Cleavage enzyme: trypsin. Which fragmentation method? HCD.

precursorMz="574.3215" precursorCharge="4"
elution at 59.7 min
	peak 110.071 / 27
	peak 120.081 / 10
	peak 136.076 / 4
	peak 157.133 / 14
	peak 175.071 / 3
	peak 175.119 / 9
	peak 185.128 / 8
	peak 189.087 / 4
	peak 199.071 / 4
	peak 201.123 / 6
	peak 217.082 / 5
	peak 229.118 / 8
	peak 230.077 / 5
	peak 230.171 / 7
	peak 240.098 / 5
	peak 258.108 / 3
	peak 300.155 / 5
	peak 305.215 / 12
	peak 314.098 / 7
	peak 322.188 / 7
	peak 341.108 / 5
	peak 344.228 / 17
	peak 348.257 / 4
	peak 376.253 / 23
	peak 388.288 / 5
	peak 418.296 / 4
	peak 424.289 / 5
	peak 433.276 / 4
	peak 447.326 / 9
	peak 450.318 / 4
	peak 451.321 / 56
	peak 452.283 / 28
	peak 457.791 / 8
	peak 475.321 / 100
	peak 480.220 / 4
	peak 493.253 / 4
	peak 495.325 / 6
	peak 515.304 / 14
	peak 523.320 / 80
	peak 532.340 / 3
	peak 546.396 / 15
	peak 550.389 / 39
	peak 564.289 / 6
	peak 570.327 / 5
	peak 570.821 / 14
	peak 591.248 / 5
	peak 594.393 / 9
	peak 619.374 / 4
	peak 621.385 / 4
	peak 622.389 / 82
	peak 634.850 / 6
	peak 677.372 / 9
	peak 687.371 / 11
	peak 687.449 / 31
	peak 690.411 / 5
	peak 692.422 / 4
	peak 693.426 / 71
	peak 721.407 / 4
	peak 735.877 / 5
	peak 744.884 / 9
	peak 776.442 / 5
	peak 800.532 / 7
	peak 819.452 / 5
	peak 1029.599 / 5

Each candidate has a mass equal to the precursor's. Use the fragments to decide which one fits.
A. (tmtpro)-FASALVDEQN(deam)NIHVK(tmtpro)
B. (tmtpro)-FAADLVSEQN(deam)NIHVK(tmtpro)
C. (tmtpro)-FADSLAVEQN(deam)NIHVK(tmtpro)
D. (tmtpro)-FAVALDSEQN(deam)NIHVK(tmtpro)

The answer is D. Ion types: b and y; matched: 10 for A, 11 for B, 10 for C and 14 for D.

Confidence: good
Other contenders: (tmtpro)-FAVALDSEQNN(deam)IHVK(tmtpro) (speculative)
Labelled peaks (best match): 110.071 (imm. H); 120.081 (imm. F); 157.133 (AL-CO internal); 185.128 (AL internal); 189.087 (SE-CO internal); 199.071 (SE-H2O internal); 201.123 (LD-CO internal); 217.082 (SE internal); 229.118 (LD internal); 230.077 (N(deam)N internal); 240.098 (EQ-H2O internal); 258.108 (EQ internal); 300.155 (ALD internal); 305.215 (cleaved tag); 344.228 (y3++); 424.289 (a1); 451.321 (y1); 452.283 (b1); 457.791 (y5++); 480.220 (N(deam)NIH internal); 495.325 (a2); 515.304 (y6++); 523.320 (b2); 550.389 (y2); 570.821 (y7-NH3++); 594.393 (a3); 622.389 (b3); 634.850 (y8-H2O++); 687.371 (y9++); 687.449 (y3); 693.426 (b4); 735.877 (y10-H2O++); 744.884 (y10++); 800.532 (y4); 1029.599 (y6)